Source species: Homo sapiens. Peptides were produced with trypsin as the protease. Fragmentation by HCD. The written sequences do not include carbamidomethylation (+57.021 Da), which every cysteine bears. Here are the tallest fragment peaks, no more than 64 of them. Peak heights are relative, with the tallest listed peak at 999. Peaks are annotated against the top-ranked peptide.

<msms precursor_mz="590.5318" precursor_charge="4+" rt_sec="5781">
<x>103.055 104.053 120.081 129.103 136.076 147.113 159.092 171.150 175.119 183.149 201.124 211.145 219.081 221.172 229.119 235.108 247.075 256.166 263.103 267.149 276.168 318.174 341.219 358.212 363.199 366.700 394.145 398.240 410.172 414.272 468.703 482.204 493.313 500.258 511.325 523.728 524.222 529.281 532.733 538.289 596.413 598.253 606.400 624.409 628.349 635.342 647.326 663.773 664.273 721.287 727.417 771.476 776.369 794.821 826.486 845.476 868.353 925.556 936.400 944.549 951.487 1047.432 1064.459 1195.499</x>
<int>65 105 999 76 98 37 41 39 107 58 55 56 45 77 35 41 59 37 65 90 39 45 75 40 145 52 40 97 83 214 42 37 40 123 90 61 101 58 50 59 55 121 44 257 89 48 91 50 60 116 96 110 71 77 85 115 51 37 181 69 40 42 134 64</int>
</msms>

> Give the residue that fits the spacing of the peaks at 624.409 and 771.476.
The separation is 147.067, consistent with phenylalanine (F) at residue mass 147.068.

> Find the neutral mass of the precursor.
A neutral mass of 2358.098 Da follows from (m/z − 1.00728) × 4.

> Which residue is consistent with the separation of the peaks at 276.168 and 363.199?
A difference of 87.031 is observed; it matches serine (S), residue mass 87.032.

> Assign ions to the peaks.
y1	175.119
y2	276.168
y3	363.199
y4	500.258
y5	647.326
y6	776.369
y7	936.400
y7 2+	468.703
y8	1064.459
y8 2+	532.733
y9	1195.499
y9 2+	598.253
y10 2+	663.773
y11 2+	721.287
y12 2+	794.821
y13 2+	868.353
b4	414.272
b5	511.325
b5 2+	256.166
b6	624.409
b7	771.476
y8-NH3	1047.432
y8-H2O 2+	523.728
y8-NH3 2+	524.222
b5-H2O	493.313
b6-H2O	606.400
a6	596.413
internal-IP-CO	183.149
internal-IP	211.145
internal-DM-CO	219.081
internal-FD-CO	235.108
internal-DM	247.075
internal-FD	263.103
internal-PIF	358.212
internal-FDM	394.145
internal-FFD	410.172
M immonium	104.053
F immonium	120.081
y10 2+ isotope	664.273

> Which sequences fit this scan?
KATIPIFFDMMQCEFHSTR (very strong, 99%)

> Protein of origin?
Dedicator of cytokinesis protein 1 (DOCK1, Q14185), residues 1101 to 1119.

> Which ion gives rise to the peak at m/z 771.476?
The ion observed at m/z 771.476 is b7. It represents the first 7 residues (KATIPIF), charge 1+.

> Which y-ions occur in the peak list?
y1, y2, y3, y4, y5, y6, y7, y8, y9, y10, y11, y12 and y13.